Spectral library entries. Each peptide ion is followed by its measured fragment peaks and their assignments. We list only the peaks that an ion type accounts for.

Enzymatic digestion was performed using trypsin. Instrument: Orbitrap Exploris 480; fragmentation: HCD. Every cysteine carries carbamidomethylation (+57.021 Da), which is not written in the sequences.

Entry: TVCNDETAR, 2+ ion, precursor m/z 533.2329
```text
{173.128, 999} a2
{246.156, 599} y2
{865.344, 596} y7
{175.119, 355} y1
{133.043, 216} imm(C(cam))
{705.313, 170} y6
{201.123, 170} b2
{476.246, 141} y4
{158.092, 124} y1-NH3
{591.273, 100} y5
{347.204, 66} y3
{287.136, 60} y5-H2O^2+
{848.326, 59} y7-NH3
{112.087, 55} imm(R-NH3)
{229.130, 43} y2-NH3
```
Probability correct: 99%